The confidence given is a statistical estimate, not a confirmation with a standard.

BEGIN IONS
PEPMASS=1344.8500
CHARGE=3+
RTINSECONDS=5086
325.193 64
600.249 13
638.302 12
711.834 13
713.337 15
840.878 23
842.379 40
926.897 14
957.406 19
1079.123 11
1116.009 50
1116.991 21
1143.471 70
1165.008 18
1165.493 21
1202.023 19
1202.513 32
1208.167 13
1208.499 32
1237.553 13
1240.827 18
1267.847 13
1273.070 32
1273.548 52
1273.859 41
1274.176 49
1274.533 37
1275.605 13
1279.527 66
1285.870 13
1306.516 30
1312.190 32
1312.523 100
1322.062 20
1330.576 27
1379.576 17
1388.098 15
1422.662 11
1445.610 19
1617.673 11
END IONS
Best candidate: VDS(ph)EGDFSENDDAAGDFR(+6)S(ph)GDEEFK(+4)GEDELC(cam)DSGR(+6)
Confidence in the match: 50%
Other contenders: VDSEGDFS(ph)ENDDAAGDFR(+6)S(ph)GDEEFK(+4)GEDELC(cam)DSGR(+6) (35%)
Protein: A-kinase anchor protein 8 (AKAP8, O43823)
What each peak is, assuming the first: 325.193 [y3], 600.249 [y5], 638.302 [y11 2+], 711.834 [y12 2+], 713.337 [y6], 840.878 [y14 2+], 842.379 [y7], 926.897 [y16 2+], 957.406 [y8], 1116.009 [y19-H3PO4 2+], 1143.471 [y10], 1165.008 [y19 2+], 1202.023 [y21-H3PO4 2+], 1237.553 [y22-H3PO4 2+], 1273.070 [y23-H3PO4 2+], 1275.605 [y11], 1312.190 [precursor-H3PO4 3+], 1312.523 [precursor-H3PO4 3+ isotope], 1322.062 [y23 2+], 1330.576 [y24-H3PO4 2+], 1379.576 [y24 2+], 1388.098 [y25-H3PO4 2+], 1422.662 [y12]

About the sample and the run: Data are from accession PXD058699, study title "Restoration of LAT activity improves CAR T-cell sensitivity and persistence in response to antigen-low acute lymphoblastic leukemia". Species: Homo sapiens. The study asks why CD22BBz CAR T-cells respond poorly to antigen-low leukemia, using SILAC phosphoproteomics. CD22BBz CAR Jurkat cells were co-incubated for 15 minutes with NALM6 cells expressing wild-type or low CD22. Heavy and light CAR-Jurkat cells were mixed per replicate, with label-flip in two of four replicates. SDS/TCEP lysis, SP3 digestion with Lys-C/trypsin, TiO2 then Fe-NTA phosphopeptide enrichment, high-pH C18 fractionation into 12 concatenated fractions; SILAC (light/medium/heavy) analysed on Q Exactive HF-X. Recorded for this sample: strain: Jurkat (CD22BBz CAR clone) co-incubated with NALM6; material: cells; time: 15 min co-incubation; extract: phosphopeptides (TiO2 and Fe-NTA enrichment); fraction: high pH fraction 6. Proteolysis: trypsin. Instrument used: Q Exactive HF-X. Fragmentation used: HCD.